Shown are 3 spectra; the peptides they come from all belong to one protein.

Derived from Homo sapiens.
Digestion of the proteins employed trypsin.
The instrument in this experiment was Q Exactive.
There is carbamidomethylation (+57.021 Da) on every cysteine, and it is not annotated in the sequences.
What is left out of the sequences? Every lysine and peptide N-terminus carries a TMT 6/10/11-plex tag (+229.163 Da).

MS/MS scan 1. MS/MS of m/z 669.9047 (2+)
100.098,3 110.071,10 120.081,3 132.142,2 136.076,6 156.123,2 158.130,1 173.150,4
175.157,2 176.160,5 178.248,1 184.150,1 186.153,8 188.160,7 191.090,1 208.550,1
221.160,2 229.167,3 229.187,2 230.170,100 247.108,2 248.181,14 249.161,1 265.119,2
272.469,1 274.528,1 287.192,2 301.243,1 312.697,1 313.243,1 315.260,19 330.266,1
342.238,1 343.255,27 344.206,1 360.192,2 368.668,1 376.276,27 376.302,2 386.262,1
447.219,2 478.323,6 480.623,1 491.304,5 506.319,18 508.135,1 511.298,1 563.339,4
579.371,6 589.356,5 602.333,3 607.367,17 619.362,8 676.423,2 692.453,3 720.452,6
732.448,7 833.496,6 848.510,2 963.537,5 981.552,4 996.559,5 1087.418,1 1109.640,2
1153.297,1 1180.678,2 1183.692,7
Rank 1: LYTLQDK
P(correct): 99%
Annotated peaks:
ion	m/z
tag ion	230.170
b1	343.255
y1	376.276
a1	315.260
b2	506.319
b3	607.367
y3	619.362
y4	732.448
b4	720.452
imm. Y	136.076
y5	833.496
a2	478.323
a3	579.371
y6	996.559
b6	963.537
y2	491.304
b3-H2O	589.356
y3-NH3	602.333
a4	692.453
internal-YT-H2O	247.108
b5	848.510
internal-YT	265.119

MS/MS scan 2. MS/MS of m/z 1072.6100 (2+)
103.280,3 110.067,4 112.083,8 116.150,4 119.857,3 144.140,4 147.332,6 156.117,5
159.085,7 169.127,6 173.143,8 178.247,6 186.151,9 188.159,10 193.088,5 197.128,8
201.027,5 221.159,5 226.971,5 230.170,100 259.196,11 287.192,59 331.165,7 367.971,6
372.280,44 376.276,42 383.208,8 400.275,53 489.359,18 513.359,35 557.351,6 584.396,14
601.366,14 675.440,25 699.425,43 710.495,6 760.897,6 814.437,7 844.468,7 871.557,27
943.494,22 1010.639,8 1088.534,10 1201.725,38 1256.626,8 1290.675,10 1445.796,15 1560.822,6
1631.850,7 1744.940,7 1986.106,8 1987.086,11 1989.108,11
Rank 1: GILADEDSSRPVWLK
P(correct): 99%
Annotated peaks:
ion	m/z
tag ion	230.170
b1	287.192
b2	400.275
a2	372.280
b5	699.425
y1	376.276
y8	1201.725
b3	513.359
y5	871.557
y3	675.440
b7	943.494
y2	489.359
y10	1445.796
b4	584.396
y8 2+	601.366
a1	259.196
internal-PV	197.128
b10-NH3	1256.626
internal-PVW	383.208
y6-NH3	1010.639
y13	1744.940
y12	1631.850
y11	1560.822

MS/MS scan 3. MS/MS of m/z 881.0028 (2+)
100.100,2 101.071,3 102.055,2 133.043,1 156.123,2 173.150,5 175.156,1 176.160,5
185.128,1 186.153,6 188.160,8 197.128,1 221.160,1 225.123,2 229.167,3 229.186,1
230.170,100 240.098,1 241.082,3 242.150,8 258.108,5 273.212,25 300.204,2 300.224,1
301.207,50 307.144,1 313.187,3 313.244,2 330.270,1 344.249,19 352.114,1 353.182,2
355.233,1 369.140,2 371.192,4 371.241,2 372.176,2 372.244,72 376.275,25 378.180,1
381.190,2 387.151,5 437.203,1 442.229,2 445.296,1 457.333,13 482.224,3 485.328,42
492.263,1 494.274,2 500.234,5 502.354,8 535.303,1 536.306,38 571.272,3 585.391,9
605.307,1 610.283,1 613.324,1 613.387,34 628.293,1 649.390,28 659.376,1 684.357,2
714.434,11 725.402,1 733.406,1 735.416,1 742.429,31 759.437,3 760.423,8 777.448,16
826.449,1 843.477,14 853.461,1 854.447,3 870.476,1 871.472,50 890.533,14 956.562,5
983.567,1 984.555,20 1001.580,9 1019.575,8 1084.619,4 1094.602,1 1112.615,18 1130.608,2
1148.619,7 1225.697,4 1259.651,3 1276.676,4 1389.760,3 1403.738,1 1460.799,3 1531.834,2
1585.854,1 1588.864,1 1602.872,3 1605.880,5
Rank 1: AALQEELQLCK
P(correct): 99%
Annotated peaks:
ion	m/z
tag ion	230.170
b2	372.244
b1	301.207
b6	871.472
b3	485.328
y2	536.306
b4	613.387
b5	742.429
y3	649.390
y1	376.275
a1	273.212
b7	984.555
a2	344.249
b8	1112.615
y4	777.448
a6	843.477
y5	890.533
a3	457.333
a5	714.434
a4	585.391
y6	1019.575
y4-NH3	760.423
internal-LQ	242.150
y7	1148.619
a7	956.562
internal-QEE	387.151
internal-QE	258.108
internal-LQEE	500.234
b9	1225.697
a8	1084.619
y8	1276.676
internal-LQE	371.192
imm. Q	101.071
y8-NH3	1259.651
y9	1389.760
internal-ALQ	313.187
y4-H2O	759.437
y10	1460.799
b6-NH3	854.447
internal-QEE-H2O	369.140
internal-LQE-H2O	353.182
internal-ALQE	442.229
imm. E	102.055
internal-EEL	372.176
y7-H2O	1130.608
internal-AL	185.128
b8-H2O	1094.602
imm. C(cam)	133.043
b5-NH3	725.402
internal-QE-H2O	240.098
internal-LQL	355.233
b6-H2O	853.461

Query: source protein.
Fatty acid synthase (FASN, P49327).